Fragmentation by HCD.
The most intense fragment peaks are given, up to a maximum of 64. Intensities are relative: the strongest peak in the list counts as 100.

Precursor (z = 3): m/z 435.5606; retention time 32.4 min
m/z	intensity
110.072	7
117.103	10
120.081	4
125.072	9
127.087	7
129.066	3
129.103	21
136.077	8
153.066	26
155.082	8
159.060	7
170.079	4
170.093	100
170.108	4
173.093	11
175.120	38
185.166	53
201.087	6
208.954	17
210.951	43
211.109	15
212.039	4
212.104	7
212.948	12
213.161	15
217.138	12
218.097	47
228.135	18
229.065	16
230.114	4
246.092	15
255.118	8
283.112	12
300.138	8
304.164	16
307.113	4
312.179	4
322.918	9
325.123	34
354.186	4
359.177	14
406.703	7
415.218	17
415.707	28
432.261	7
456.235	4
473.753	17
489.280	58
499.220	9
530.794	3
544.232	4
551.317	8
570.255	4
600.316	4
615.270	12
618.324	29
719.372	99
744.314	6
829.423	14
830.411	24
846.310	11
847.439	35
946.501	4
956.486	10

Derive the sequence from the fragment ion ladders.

Precursor (3+) at m/z 435.5606: neutral mass 1303.660 Da.

y fragments, read from the C-terminus, starting with one water and one proton (19.018):
y1 175.120: +156.102 = R
y2 304.164: +129.044 = E
y3 432.261: +128.097 = K
y4 489.280: +57.019 = G
y5 618.324: +129.044 = E
y6 719.372: +101.048 = T
y7 847.439: +128.067 = Q
y8 946.501: +99.062 = V
The gap from the last y ion to the whole peptide (MH+) is 358.17, which corresponds to a stretch of undetermined residues

b series read N-terminus first; origin at a proton (1.007):
b2 246.092: +245.085 = a gap consistent with M + N
b3 359.177: +113.085 = L/I

So far the sequence reads <gap 245.085>LVQTEGKER, with masses in place of the unread parts. Each L may be isoleucine.

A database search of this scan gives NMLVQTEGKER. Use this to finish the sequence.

245.085 Da is NM, whose residues add up to 245.083.
The peptide's calculated mass is 1303.655 Da.

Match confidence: 0.99
Assignments: 719.372: y6 | 489.280: y4 | 185.166: LV-CO internal | 218.097: a2 | 175.120: y1 | 847.439: y7 | 618.324: y5 | 415.707: y7-NH3++ | 830.411: y7-NH3 | 228.135: VQ internal | 473.753: y8++ | 415.218: y7-H2O++ | 229.065: b2-NH3 | 304.164: y2 | 213.161: LV internal | 246.092: b2 | 829.423: y7-H2O | 359.177: b3 | 432.261: y3 | 212.104: QT-H2O internal | 600.316: y5-H2O | 230.114: QT internal | 946.501: y8